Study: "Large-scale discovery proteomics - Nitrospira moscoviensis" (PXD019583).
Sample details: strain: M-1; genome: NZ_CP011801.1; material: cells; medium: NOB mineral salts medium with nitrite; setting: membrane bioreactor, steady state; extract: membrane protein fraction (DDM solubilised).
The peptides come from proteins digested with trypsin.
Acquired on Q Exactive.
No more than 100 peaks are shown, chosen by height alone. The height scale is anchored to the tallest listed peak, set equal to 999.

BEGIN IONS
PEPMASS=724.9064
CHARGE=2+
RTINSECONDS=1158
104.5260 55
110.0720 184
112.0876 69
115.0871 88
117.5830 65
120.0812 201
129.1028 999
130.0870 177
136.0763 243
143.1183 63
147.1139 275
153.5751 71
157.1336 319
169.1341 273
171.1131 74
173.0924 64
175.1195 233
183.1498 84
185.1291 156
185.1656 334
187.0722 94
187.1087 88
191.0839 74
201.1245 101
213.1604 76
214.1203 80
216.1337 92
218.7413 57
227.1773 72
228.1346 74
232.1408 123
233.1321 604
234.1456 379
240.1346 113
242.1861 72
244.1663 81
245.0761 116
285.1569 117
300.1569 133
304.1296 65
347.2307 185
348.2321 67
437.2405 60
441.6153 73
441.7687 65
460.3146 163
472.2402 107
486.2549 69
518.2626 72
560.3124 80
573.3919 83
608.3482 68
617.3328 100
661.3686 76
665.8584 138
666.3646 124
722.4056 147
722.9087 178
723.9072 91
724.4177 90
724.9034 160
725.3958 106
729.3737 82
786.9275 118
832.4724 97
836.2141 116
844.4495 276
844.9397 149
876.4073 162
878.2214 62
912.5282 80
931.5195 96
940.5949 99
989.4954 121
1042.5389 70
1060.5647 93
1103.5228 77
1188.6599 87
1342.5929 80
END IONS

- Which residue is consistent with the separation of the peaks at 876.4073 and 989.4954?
  Difference 113.0881, in line with leucine or isoleucine (L/I) (residue mass 113.0841).

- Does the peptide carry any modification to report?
  Yes. To be listed: oxidation on M1.

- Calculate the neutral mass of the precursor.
  The neutral mass is 1447.798 Da, from (m/z − 1.00728) × 2.

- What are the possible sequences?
  M(ox)IKEVSGDILLSK (confidence 99%)

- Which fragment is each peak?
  [(129.1028, "y1-H2O+"), (233.1321, "a2+"), (234.1456, "y2+"), (147.1139, "y1+"), (347.2307, "y3+"), (130.0870, "y1-NH3+"), (460.3146, "y4+"), (876.4073, "b8+"), (724.9034, "precursor++"), (989.4954, "b9+"), (617.3328, "b5+"), (832.4724, "y8+"), (216.1337, "y2-H2O+"), (1188.6599, "y11+"), (573.3919, "y5+"), (518.2626, "b4+"), (486.2549, "b9-H2O++"), (608.3482, "b11++"), (348.2321, "y3+ M+1")]

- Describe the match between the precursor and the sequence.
  Error in ppm: +1.8 (calculated m/z 724.9051).